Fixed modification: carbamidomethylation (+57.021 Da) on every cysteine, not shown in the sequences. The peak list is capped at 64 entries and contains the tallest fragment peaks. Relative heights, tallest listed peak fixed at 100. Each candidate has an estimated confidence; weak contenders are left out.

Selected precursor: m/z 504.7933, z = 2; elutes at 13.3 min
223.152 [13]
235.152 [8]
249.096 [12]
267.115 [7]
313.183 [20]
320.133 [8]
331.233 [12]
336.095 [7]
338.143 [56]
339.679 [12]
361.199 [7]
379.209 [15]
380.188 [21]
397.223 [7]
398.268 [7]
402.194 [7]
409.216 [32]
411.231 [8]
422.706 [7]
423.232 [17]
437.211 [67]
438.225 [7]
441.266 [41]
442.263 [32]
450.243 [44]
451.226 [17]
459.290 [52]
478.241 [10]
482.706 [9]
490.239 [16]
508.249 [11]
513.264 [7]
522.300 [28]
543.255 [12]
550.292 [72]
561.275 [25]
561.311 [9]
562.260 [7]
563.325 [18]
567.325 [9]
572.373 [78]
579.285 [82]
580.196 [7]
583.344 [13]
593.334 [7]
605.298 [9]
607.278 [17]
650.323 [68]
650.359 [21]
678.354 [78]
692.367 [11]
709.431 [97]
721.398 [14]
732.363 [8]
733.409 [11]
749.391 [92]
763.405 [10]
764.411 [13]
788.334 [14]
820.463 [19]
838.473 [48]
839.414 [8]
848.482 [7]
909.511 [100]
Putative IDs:
- VAEHIQALK [99%]
PTMs: none
Molecular formula: C45H77N13O13
Cleavages seen: 7 of 8
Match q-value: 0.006
Precursor neutral mass: 1007.572 Da
Order not fixed by the main ion series: L8-K9
Peak labels:
909.51 → y8
709.43 → y6
749.39 → b7
678.35 → b6
572.37 → y5
550.29 → b5
437.21 → b4
338.14 → internal-AEH
459.29 → y4
838.47 → y7
450.24 → internal-HIQA
409.22 → a4
442.26 → y4-NH3
522.30 → a5
380.19 → internal-EHI
650.36 → a6
313.18 → internal-IQA
820.46 → y7-H2O
451.23 → internal-AEHI
423.23 → b8-NH3²⁺
379.21 → internal-HIQ
721.40 → a7
339.68 → b6²⁺
331.23 → y3
508.25 → internal-EHIQ
411.23 → y7-NH3²⁺
320.13 → internal-AEH-H2O
732.36 → b7-NH3

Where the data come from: Proteins were cut into peptides with trypsin. Source instrument: timsTOF Pro.